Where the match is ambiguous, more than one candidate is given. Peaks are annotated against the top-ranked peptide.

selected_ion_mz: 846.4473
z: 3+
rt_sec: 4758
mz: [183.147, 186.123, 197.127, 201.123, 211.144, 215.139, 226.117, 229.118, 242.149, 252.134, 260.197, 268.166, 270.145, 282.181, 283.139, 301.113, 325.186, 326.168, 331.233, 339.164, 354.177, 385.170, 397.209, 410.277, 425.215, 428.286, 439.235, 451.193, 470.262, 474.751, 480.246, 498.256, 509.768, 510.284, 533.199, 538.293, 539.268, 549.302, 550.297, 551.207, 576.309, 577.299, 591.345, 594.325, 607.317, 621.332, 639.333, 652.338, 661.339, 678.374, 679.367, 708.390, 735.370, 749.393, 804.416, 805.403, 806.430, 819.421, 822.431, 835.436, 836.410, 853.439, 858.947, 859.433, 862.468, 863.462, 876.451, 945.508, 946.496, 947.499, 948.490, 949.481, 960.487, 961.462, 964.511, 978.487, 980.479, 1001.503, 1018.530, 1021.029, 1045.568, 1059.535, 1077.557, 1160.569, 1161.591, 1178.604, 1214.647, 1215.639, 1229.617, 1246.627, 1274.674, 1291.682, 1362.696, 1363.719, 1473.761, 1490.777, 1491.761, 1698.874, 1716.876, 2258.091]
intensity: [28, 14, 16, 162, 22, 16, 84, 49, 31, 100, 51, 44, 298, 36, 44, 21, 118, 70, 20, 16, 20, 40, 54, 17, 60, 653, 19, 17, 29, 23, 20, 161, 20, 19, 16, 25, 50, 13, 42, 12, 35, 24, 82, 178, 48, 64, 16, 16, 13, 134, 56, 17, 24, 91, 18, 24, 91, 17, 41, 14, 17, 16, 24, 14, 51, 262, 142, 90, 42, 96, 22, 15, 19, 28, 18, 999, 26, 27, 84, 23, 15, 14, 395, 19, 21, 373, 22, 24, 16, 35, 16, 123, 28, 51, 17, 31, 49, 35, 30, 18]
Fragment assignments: 260.20 = y(2), 331.23 = y(3), 428.29 = y(4), 591.35 = y(5), 678.37 = y(6), 806.43 = y(7), 863.46 = y(8), 978.49 = y(9), 1077.56 = y(10), 1178.60 = y(11), 1291.68 = y(12), 1490.78 = y(15), 229.12 = b(2), 326.17 = b(3), 397.21 = b(4), 498.26 = b(5), 708.39 = b(7), 822.43 = b(8), 1246.63 = b(13), 410.28 = y(4)-H2O, 960.49 = y(9)-H2O, 961.46 = y(9)-NH3, 1059.54 = y(10)-H2O, 1161.59 = y(11)-NH3, 1274.67 = y(12)-NH3, 1473.76 = y(15)-NH3, 1698.87 = y(17)-NH3, 480.25 = b(5)-H2O, 577.30 = b(6)-H2O, 804.42 = b(8)-H2O, 805.40 = b(8)-NH3, 1229.62 = b(13)-NH3, 201.12 = a(2), 470.26 = a(5), 183.15 = int LP-CO, 197.13 = int LT-H2O, 211.14 = int LP, 215.14 = int LT, 226.12 = int PQ, 252.13 = int PAT-H2O, 270.15 = int PAT, 282.18 = int LPA, 283.14 = int PQG, 301.11 = int N(deam)GQ, 325.19 = int PIN, 354.18 = int PQGA, 425.22 = int PQGAA, 538.29 = int PQGAAL, 550.30 = int PINPQ, 594.33 = int PATPIN, 607.32 = int PINPQG
Likeliest peptide: DLPATPINPQGAALTVN(deam)GQSYPAIK
P(correct): 99%
Molecular formula: C113H181N29O37
Error: +1.1 ppm
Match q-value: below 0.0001
Neutral mass: 2536.320 Da
Residues whose order the peaks leave open: D1-L2, P6-I7, P9-Q10, G11-A13, I24-K25

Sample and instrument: The sample comes from Sordaria macrospora. The peptides result from digestion with trypsin.